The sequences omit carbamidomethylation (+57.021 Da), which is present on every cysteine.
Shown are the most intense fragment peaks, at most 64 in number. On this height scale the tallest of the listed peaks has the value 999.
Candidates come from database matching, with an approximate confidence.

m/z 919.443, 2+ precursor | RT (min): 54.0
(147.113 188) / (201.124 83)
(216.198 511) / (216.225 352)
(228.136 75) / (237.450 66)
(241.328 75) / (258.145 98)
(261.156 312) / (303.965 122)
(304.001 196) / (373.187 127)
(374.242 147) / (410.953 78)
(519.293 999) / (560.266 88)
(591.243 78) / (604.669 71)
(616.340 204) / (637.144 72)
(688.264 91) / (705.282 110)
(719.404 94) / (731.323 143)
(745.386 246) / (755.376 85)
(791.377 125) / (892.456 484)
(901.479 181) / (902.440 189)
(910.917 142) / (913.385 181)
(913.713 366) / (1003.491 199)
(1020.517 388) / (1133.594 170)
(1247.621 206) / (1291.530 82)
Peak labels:
mz,ion
147.113,y1 +K
261.156,y2 +N
374.242,y3 +L
616.340,y5 +NQ
745.386,y6 +E
892.456,y7 +F
1020.517,y8 +Q
1133.594,y9 +L
1247.621,y10 +N
201.124,b2 +IS
591.243,b5 +ENM[Oxidation]
705.282,b6 +N
1003.491,y8-NH3
688.264,b6-NH3
910.917,precursor-NH3++
228.136,NL internal
Sequence: ISENM[Oxidation]NLQFENQLNK
Probability correct: 99%
From protein: Cell division cycle and apoptosis regulator protein 1 (CCAR1, Q17R04)
Organism: Bos taurus
Order not fixed by the main ion series: I1-S2, E3-M5, N11-Q12

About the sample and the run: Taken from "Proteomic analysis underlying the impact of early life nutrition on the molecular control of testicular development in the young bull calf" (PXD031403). Organism: Bos taurus. Sample conditions: material: testes parenchyma. Peptides were produced with trypsin as the protease. Acquisition details: instrument Q Exactive, fragmentation HCD.